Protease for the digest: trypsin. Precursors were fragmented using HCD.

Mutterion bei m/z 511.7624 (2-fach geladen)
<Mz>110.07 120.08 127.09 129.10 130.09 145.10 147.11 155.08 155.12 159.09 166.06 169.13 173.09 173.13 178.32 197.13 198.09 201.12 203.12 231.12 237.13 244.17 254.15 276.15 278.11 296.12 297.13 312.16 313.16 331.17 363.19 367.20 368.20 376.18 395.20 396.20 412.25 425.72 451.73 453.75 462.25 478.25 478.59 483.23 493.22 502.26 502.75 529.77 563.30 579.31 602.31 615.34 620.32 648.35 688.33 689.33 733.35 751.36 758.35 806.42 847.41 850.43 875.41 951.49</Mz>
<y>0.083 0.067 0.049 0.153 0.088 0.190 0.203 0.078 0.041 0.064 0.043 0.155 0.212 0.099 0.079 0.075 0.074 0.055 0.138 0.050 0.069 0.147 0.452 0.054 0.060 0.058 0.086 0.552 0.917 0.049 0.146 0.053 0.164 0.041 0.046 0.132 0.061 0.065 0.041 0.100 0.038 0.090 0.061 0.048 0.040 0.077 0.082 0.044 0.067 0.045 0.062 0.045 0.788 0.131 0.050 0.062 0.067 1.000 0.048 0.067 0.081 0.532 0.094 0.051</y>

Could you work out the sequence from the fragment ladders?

Taking the precursor at m/z 511.7624 with its charge of 2+, we get a neutral mass of 1021.510 Da.

y ions: C-terminus first, starting mass water plus a proton (19.018):
y1 147.11: +128.09 = K
y2 276.15: +129.04 = E
y3 363.19: +87.04 = S
y4 462.25: +99.06 = V
y5 563.30: +101.05 = T
y6 620.32: +57.02 = G
y7 751.36: +131.04 = M
y8 850.43: +99.07 = V
y9 951.49: +101.06 = T
From the last y ion to the whole peptide (MH+): 71.03 = A

Match = ATVMGTVSEK, mass (calc.) = 1021.511 Da.

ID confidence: 99%
Fragment annotation:
m/z 129.10: y1-H2O
m/z 130.09: y1-NH3
m/z 145.10: a2
m/z 147.11: y1
m/z 155.08: b2-H2O
m/z 173.09: b2
m/z 173.13: internal TV-CO
m/z 201.12: internal TV
m/z 203.12: internal VM-CO
m/z 231.12: internal VM
m/z 244.17: a3
m/z 254.15: b3-H2O
m/z 276.15: y2
m/z 363.19: y3
m/z 376.18: y7²⁺
m/z 425.72: y8²⁺
m/z 462.25: y4
m/z 502.75: precursor-H2O²⁺
m/z 563.30: y5
m/z 602.31: y6-H2O
m/z 620.32: y6
m/z 733.35: y7-H2O
m/z 751.36: y7
m/z 850.43: y8
m/z 951.49: y9